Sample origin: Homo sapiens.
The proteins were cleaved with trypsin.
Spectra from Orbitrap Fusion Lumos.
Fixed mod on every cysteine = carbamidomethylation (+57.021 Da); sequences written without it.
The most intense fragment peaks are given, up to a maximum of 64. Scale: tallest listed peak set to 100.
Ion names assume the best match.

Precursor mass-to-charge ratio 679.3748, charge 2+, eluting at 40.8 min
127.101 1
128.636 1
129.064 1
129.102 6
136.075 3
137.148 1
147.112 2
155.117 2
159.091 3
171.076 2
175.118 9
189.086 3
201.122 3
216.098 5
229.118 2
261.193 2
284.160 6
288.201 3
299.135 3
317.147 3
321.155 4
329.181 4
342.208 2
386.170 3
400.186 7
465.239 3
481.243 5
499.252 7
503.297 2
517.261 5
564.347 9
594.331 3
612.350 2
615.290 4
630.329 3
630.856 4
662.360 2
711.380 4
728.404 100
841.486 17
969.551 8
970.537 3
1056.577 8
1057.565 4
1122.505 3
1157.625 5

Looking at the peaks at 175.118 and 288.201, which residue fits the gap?
Gap of 113.083 observed, consistent with residue mass 113.084 for leucine or isoleucine (L/I).

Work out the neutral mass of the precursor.
A neutral mass of 1356.735 Da follows from (m/z − 1.00728) × 2.

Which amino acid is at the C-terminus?
R, that is, arginine.

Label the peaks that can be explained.
- 175.118: y1 +R
- 288.201: y2 +I
- 503.297: y4 +SQ
- 728.404: y6 +PQ
- 841.486: y7 +I
- 969.551: y8 +Q
- 1056.577: y9 +S
- 1157.625: y10 +T
- 201.122: b2 +LS
- 517.261: b5 +TSQ
- 711.380: y6-NH3
- 284.160: b3-H2O
- 499.252: b5-H2O
- 171.076: internal-ST-H2O
- 189.086: internal-ST
- 216.098: internal-SQ
- 299.135: internal-TSQ-H2O
- 317.147: internal-TSQ
- 329.181: internal-SQI

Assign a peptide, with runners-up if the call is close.
1) LSTSQIPQSQIR: 0.99